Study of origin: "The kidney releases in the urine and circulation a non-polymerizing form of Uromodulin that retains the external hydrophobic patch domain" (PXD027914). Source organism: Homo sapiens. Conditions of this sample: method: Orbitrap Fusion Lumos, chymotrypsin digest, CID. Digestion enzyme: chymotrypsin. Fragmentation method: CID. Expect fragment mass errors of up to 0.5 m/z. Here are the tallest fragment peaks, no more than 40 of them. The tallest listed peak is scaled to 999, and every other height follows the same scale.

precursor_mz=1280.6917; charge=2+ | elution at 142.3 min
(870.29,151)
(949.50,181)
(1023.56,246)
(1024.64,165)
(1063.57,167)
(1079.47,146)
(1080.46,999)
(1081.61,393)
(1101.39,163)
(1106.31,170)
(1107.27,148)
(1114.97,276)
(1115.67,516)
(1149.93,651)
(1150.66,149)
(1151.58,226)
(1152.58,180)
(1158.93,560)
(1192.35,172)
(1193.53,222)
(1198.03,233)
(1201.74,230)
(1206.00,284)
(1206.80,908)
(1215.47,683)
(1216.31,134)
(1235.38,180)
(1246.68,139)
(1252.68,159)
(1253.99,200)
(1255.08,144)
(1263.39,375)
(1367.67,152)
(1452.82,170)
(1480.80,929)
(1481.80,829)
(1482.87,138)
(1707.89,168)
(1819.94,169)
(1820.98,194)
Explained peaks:
* 1080.46 = y10
* 1193.53 = y11
* 1023.56 = b9
* 1151.58 = b10
* 1367.67 = b12
* 1480.80 = b13
* 1819.94 = b16
* 1079.47 = b19²⁺
* 1063.57 = y10-NH3
* 1252.68 = a11
* 1024.64 = b9 isotope
* 1081.61 = y10 isotope
* 1152.58 = b10 isotope
* 1481.80 = b13 isotope
* 1820.98 = b16 isotope
First choice: RGIEILNQVQESLPELSNHASIL
Confidence: 90%
Competing matches: none found
Modified residues: none
Chemical formula: C111H186N32O37
Calculated monoisotopic mass: 2559.3657 Da
From protein: Inter-alpha-trypsin inhibitor heavy chain H1 (ITIH1, P19827)
Protein positions: 376-398
Protein's organism: Homo sapiens
Measured neutral mass: 2559.369 Da